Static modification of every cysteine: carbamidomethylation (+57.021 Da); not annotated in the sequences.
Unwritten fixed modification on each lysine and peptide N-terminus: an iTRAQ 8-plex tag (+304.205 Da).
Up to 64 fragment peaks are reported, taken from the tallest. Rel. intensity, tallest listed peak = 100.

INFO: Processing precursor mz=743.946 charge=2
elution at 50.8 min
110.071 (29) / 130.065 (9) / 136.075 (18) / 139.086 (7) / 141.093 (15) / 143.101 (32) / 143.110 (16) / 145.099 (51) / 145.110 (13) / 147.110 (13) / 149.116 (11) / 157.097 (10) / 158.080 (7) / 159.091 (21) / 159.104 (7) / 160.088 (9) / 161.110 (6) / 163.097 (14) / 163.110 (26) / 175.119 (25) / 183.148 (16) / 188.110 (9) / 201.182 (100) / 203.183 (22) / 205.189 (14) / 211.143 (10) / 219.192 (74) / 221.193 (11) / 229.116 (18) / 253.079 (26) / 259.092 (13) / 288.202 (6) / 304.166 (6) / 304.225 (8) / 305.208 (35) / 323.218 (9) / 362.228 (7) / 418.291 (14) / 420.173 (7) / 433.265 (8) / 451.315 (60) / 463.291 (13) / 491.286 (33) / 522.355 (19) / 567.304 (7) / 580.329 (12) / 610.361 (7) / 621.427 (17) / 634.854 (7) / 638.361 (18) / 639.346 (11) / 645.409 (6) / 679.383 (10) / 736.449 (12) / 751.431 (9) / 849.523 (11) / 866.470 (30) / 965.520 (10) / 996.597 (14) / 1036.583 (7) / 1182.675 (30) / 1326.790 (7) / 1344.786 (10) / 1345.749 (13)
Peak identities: 451.315 is y1+ +K; 522.355 is y2+ +A; 621.427 is y3+ +V; 736.449 is y4+ +D; 849.523 is y5+ +L; 996.597 is y6+ +F; 491.286 is b1+ +W; 638.361 is b2+ +F; 751.431 is b3+ +L; 866.470 is b4+ +D; 1036.583 is b6+ +VA; 463.291 is a1+; 610.361 is a2+; 159.091 is W immonium
Possible identities:
1. WFLDVAK | 99%
Formula: C58[13C]14H111N15[15N]2O16
Cleavages seen: 6 of 6
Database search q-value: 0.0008
Protein's organism: Penaeus vannamei
Stretches of unproven order: none

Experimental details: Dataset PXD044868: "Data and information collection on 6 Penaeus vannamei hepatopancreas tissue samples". Organism of origin: Penaeus vannamei. Sample conditions: material: hepatopancreas; treatment: white spot syndrome virus infection; time: 12 h post infection. Protein digestion was performed with trypsin. Instrument for these spectra: Q Exactive HF.